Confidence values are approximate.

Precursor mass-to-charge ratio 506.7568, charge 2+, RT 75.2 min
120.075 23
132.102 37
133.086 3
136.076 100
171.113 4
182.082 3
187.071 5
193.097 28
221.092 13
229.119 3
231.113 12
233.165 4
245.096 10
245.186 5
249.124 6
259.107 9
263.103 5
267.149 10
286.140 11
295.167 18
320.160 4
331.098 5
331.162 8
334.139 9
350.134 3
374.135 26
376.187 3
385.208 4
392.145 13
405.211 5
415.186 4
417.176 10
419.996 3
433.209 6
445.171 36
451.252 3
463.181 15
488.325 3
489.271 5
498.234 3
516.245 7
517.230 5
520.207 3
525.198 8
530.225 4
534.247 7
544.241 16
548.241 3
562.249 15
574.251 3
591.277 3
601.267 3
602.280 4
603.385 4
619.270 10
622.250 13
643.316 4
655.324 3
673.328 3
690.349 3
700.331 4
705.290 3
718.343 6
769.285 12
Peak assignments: 136.076 (Y immonium), 132.102 (y1), 445.171 (b4-H2O), 193.097 (internal-GY-CO), 374.135 (b3-H2O), 295.167 (y2), 544.241 (b5-H2O), 463.181 (b4), 562.249 (b5), 221.092 (internal-GY), 392.145 (b3), 286.140 (internal-DAV), 334.139 (internal-FDA), 259.107 (b2-H2O), 718.343 (b7), 249.124 (a2), 433.209 (internal-FDAV), 187.071 (internal-DA), 263.103 (internal-FD), 320.160 (internal-VGY), 700.331 (b7-H2O), 171.113 (internal-AV), 385.208 (internal-DAVV), 643.316 (b6-H2O), 498.234 (precursor-NH3++), 690.349 (a7), 451.252 (y4)
Plausible peptides:
1) EFDAVVGYL, probability 0.99
Elemental formula: C48H69N9O15; Calculated mass: 1011.4913 Da; Mass error: +7.6 ppm; Explained intensity: 65%; Backbone bonds with an ion: 5 of 8; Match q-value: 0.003; Organism: Homo sapiens; Precursor neutral mass: 1011.499 Da; Order taken from the database: E1-D3, V6-G7
Likely interfering peptide: FFDDPM(ox)LL, charge 2, m/z 507.24; its peaks: 245.186 (y2), 489.271 (y4), 525.198 (b4), 622.250 (b5), 769.285 (b6)

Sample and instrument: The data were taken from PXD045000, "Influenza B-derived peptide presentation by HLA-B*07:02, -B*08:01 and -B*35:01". Taxonomy: Homo sapiens. The sample: strain: C1R.B*35:01; material: B-lymphoblastoid cells; genotype: transfected with HLA-B*35:01; treatment: uninfected; extract: HLA class I peptides immunopurified with W6/32 antibody; fraction: pool 2. The peptides were measured without protease digestion. Analysis was carried out on Q Exactive.